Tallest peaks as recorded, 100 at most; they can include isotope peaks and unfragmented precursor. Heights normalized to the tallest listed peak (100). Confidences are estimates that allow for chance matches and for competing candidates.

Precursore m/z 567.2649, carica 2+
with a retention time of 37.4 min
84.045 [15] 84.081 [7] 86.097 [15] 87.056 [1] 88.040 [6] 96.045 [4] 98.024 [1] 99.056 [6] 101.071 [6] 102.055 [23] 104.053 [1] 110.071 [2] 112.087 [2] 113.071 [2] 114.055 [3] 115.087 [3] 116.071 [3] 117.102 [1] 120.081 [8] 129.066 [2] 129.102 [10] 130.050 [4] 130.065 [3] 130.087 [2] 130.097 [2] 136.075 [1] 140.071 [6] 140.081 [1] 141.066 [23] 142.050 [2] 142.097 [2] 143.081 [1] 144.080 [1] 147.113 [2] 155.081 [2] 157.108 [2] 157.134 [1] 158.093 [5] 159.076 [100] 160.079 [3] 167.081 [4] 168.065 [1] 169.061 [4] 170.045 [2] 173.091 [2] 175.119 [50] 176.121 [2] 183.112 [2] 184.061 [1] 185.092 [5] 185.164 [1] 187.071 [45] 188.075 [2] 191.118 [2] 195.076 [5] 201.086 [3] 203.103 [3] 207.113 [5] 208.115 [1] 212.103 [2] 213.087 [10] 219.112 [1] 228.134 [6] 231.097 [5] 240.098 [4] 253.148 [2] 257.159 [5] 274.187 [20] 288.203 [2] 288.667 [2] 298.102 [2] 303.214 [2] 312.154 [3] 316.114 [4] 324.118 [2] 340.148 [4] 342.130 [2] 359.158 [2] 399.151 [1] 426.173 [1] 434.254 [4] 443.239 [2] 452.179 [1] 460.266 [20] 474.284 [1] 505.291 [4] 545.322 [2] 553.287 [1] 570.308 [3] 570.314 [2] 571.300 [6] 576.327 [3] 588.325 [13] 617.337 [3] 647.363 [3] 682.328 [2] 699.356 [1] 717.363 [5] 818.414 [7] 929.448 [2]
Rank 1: DAETEQWVR (confident, 99%)
Chemical formula: C48H72N14O18
Theoretical neutral mass: 1132.5149 Da
Precursor error: +0.3 ppm
Share of listed intensity explained: 65%
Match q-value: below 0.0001
Protein: Glutamate--tRNA ligase (gltX, A0A0B6ADX5)
Taxon: Priestia megaterium
Observed mass: 1132.515 Da
Interpreted peaks: imm E-H2O at 84.045, a1 at 88.040, imm Q at 101.071, imm E at 102.055, imm R-NH3 at 112.087, y1-H2O at 157.108, y1-NH3 at 158.093, a2 at 159.076, a2+i at 160.079, b2-H2O at 169.061, AE-CO internal at 173.091, y1 at 175.119, y1+i at 176.121, b2 at 187.071, b2+i at 188.075, AE internal at 201.086, ET-CO internal at 203.103, ET-H2O internal at 213.087, ET internal at 231.097, y2-NH3 at 257.159, y2 at 274.187, b3-H2O at 298.102, b3 at 316.114, TEQ internal at 359.158, b4-H2O at 399.151, y3-NH3 at 443.239, y3 at 460.266, y4-H2O at 570.314, y4-NH3 at 571.300, y4 at 588.325, y5-H2O at 699.356, y5 at 717.363, y6 at 818.414, y7-H2O at 929.448

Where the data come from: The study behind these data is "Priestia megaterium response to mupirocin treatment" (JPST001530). Organism: Priestia megaterium NBRC 15308 = ATCC 14581. Recorded for this sample: strain: NBRC 15308 (ATCC 14581). Digestion protease: trypsin. Measurements were performed with Q Exactive as the instrument.